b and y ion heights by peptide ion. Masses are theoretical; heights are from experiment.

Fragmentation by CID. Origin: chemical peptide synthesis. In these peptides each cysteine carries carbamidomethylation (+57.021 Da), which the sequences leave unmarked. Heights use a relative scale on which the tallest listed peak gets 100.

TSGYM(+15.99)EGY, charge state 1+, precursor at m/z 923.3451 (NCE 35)
685.250(100) [b6]
515.181(91) [y4]
678.244(76) [y5]
742.271(73) [b7]
735.265(65) [y6]
556.207(55) [b5]
368.145(16) [y3]
822.297(15) [y7]
409.172(5) [b4]

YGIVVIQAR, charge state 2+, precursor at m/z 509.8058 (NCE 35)
586.367(100) [y5]
487.299(98) [y4]
685.436(93) [y6]
433.245(44) [b4]
334.176(35) [b3]
532.313(33) [b5]
374.215(30) [y3]
645.397(25) [b6]
399.763(20) [y7^2+]
221.092(15) [b2]
773.456(12) [b7]
175.119(11) [y1]
246.156(9) [y2]
798.520(9) [y7]
244.153(7) [y4^2+]
428.274(7) [y8^2+]
844.493(7) [b8]
855.541(5) [y8]
343.221(4) [y6^2+]
293.687(2) [y5^2+]

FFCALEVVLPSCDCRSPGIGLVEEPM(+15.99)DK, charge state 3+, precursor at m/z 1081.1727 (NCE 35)
1138.521(100) [y20^2+]
1188.056(88) [y21^2+]
1302.111(59) [y23^2+]
1237.590(48) [y22^2+]
966.475(33) [b8]
867.407(20) [b7]
1358.653(19) [y24^2+]
1394.172(15) [y25^2+]
852.408(13) [y15^2+]
1033.487(13) [y9]
1304.124(10) [b23^2+]
768.339(9) [b6]
1474.187(8) [y26^2+]
506.228(7) [y4]
863.382(7) [y7]
1190.068(7) [b21^2+]
1300.645(7) [y12]
639.296(6) [b5]
1239.603(6) [b22^2+]
976.466(5) [y8]
526.212(3) [b4]
635.271(3) [y5]
764.313(3) [y6]
1368.645(3) [b24^2+]
1703.809(3) [y15]
455.175(2) [b3]
772.393(2) [y14^2+]
971.436(2) [b16^2+]
989.937(2) [y17^2+]
1048.474(2) [b18^2+]
1387.677(2) [y13]
650.826(1) [y12^2+]
1133.526(1) [b20^2+]
1203.593(1) [y11]
1548.203(1) [b27^2+]

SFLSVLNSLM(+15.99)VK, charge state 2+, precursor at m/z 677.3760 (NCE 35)
820.460(100) [y7]
707.376(74) [y6]
1006.560(40) [y9]
647.376(38) [b6]
560.326(36) [y10^2+]
534.292(29) [b5]
393.217(27) [y3]
593.333(26) [y5]
1207.639(26) [b11]
506.301(23) [y4]
919.528(22) [y8]
1108.571(18) [b10]
633.860(15) [y11^2+]
961.535(14) [b9]
348.192(11) [b3]
761.419(11) [b7]
246.181(10) [y2]
435.224(10) [b4]
848.451(10) [b8]
1119.644(10) [y10]
235.108(8) [b2]
503.784(5) [y9^2+]
460.268(4) [y8^2+]

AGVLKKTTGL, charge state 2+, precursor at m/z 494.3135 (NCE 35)
647.409(100) [y6]
458.795(76) [y9^2+]
760.493(66) [y7]
380.750(62) [y7^2+]
430.284(59) [y8^2+]
519.314(59) [y5]
228.134(43) [b3]
341.218(13) [b4]
698.456(13) [b7]
428.766(10) [b9^2+]
597.408(10) [b6]
400.255(9) [b8^2+]
391.219(8) [y4]
189.123(7) [y2]
799.504(7) [b8]
290.171(5) [y3]
324.208(5) [y6^2+]
469.313(4) [b5]
859.561(4) [y8]
856.525(3) [b9]
349.732(1) [b7^2+]
916.583(1) [y9]

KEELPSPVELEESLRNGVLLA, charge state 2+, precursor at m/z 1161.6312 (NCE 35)
1822.991(100) [y17]
1117.107(93) [b20^2+]
1060.565(49) [b19^2+]
1638.906(41) [y15]
1004.023(37) [b18^2+]
942.573(26) [y9]
1071.616(25) [y10]
1313.742(24) [y12]
1200.658(18) [y11]
1442.785(18) [y13]
500.271(13) [b4]
925.978(12) [b16^2+]
1009.520(12) [b9]
1122.604(11) [b10]
1251.647(11) [b11]
1380.689(11) [b12]
742.457(10) [y7]
880.477(10) [b8]
968.541(10) [y18^2+]
1725.938(10) [y16]
1936.075(10) [y18]
684.356(9) [b6]
868.957(9) [b15^2+]
1097.584(9) [y20^2+]
855.541(8) [y8]
1580.805(6) [b14]
911.999(5) [y17^2+]
954.489(5) [b17^2+]
472.313(4) [y5]
1736.906(4) [b15]
597.324(3) [b5]
1467.721(3) [b13]
387.187(2) [b3]
734.364(2) [b13^2+]
771.430(2) [y14^2+]
781.409(2) [b7]
819.957(2) [y15^2+]
863.473(2) [y16^2+]
1541.853(2) [y14]
586.356(1) [y6]
600.833(1) [y11^2+]
657.375(1) [y12^2+]
721.896(1) [y13^2+]
1033.062(1) [y19^2+]

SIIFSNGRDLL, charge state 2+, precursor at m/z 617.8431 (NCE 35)
552.296(100) [b10^2+]
517.785(95) [y9^2+]
921.479(65) [y8]
774.410(60) [y7]
495.754(37) [b9^2+]
314.207(32) [b3]
990.500(29) [b9]
1034.563(28) [y9]
461.276(24) [b4]
201.123(21) [b2]
573.336(21) [y5]
687.378(21) [y6]
574.327(19) [y10^2+]
1103.584(18) [b10]
875.473(14) [b8]
548.308(10) [b5]
245.186(4) [y2]
360.213(4) [y3]
516.314(4) [y4]
662.351(4) [b6]
438.240(3) [b8^2+]
719.372(1) [b7]

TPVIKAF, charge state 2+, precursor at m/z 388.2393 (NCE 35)
337.715(100) [y6^2+]
577.371(39) [y5]
478.302(22) [y4]
199.108(14) [b2]
365.218(10) [y3]
289.189(9) [y5^2+]
298.176(8) [b3]
166.086(6) [y1]
610.392(5) [b6]
674.424(5) [y6]
237.123(3) [y2]
411.260(3) [b4]
539.355(2) [b5]

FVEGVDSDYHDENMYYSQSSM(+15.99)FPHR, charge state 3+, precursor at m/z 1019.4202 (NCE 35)
1262.992(100) [y20^2+]
1264.512(92) [b11]
1405.558(62) [y23^2+]
1205.479(58) [y19^2+]
877.398(57) [y7]
1092.489(56) [y9]
1341.037(49) [y22^2+]
1255.552(46) [y10]
790.366(39) [y6]
409.231(29) [y3]
1441.571(27) [b24^2+]
1005.457(25) [y8]
556.299(23) [y4]
954.388(20) [y15^2+]
832.353(15) [y13^2+]
982.886(15) [b16^2+]
819.822(14) [b14^2+]
901.354(14) [b15^2+]
1324.515(13) [b22^2+]
1418.616(13) [y11]
703.334(12) [y5]
849.362(12) [b8]
628.280(10) [y10^2+]
1801.701(10) [b15]
546.748(9) [y9^2+]
709.812(9) [y11^2+]
754.302(9) [b13^2+]
1090.431(9) [b18^2+]
1149.485(9) [b10]
1393.554(9) [b12]
775.332(8) [y12^2+]
1133.947(8) [b19^2+]
1638.638(8) [b14]
433.208(7) [b4]
734.336(7) [b7]
896.875(7) [y14^2+]
1161.963(7) [y18^2+]
1250.981(7) [b21^2+]
532.277(6) [b5]
647.304(6) [b6]
697.281(6) [b12^2+]
376.187(5) [b3]
1312.526(5) [y21^2+]
312.178(4) [y2]
503.232(4) [y8^2+]
1177.463(4) [b20^2+]
1507.597(4) [b13]
1964.764(4) [b16]
575.246(3) [b10^2+]
632.759(3) [b11^2+]
1026.402(3) [b17^2+]
439.203(2) [y7^2+]
1455.093(2) [y24^2+]
1549.656(2) [y12]
1663.699(2) [y13]
1792.742(2) [y14]
352.171(1) [y5^2+]
1022.917(1) [y16^2+]

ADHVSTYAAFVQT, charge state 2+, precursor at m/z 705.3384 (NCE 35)
1162.553(100) [b11]
1063.484(89) [b10]
916.416(75) [b9]
581.780(71) [b11^2+]
645.809(68) [b12^2+]
532.246(47) [b10^2+]
845.379(29) [b8]
636.335(25) [y6]
248.124(22) [y2]
494.261(22) [y4]
774.342(20) [b7]
347.193(16) [y3]
565.298(14) [y5]
423.199(7) [b4]
611.278(7) [b6]
669.820(7) [y12^2+]
799.398(6) [y7]
900.446(6) [y8]
510.231(5) [b5]
612.306(5) [y11^2+]
324.130(3) [b3]
458.712(3) [b9^2+]
987.478(3) [y9]

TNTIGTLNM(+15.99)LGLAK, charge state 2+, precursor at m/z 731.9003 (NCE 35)
1033.571(100) [y10]
762.418(36) [y7]
624.355(27) [y12^2+]
875.502(20) [y8]
976.550(18) [y9]
1146.655(16) [y11]
317.146(11) [b3]
388.255(11) [y4]
430.230(11) [b4]
501.340(9) [y5]
648.375(9) [y6]
701.383(9) [b7]
1247.703(9) [y12]
573.831(6) [y11^2+]
1245.651(6) [b12]
1316.688(6) [b13]
216.098(5) [b2]
331.234(5) [y3]
1075.545(4) [b10]
218.150(3) [y2]
487.251(3) [b5]
588.299(3) [b6]
962.461(3) [b9]
1132.567(3) [b11]
517.289(2) [y10^2+]
681.376(2) [y13^2+]
488.778(1) [y9^2+]
815.426(1) [b8]

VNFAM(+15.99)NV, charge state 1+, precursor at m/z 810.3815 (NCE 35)
693.302(100) [b6]
579.260(97) [b5]
597.270(85) [y5]
379.165(51) [y3]
450.202(26) [y4]
711.313(26) [y6]
361.187(18) [b3]
432.224(13) [b4]

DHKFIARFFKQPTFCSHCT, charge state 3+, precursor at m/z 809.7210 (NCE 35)
1088.035(100) [y17^2+]
1009.387(84) [y8]
950.453(51) [y15^2+]
709.888(49) [b11^2+]
912.334(43) [y7]
1074.533(43) [b17^2+]
645.859(38) [b10^2+]
280.096(32) [y2]
1162.616(27) [b9]
253.093(22) [b2]
758.415(22) [b12^2+]
1015.547(22) [b8]
581.811(19) [b9^2+]
528.257(16) [b4]
893.911(16) [y14^2+]
381.188(14) [b3]
505.197(14) [y8^2+]
664.218(14) [y5]
780.342(14) [y12^2+]
1290.711(14) [b10]
882.473(11) [b14^2+]
508.277(8) [b8^2+]
633.274(8) [y10^2+]
641.341(8) [b5]
858.393(8) [y13^2+]
962.488(8) [b15^2+]
417.155(5) [y3]
504.187(5) [y4]
712.378(5) [b6]
1137.445(5) [y9]
569.226(3) [y9^2+]
868.479(3) [b7]
1265.540(3) [y10]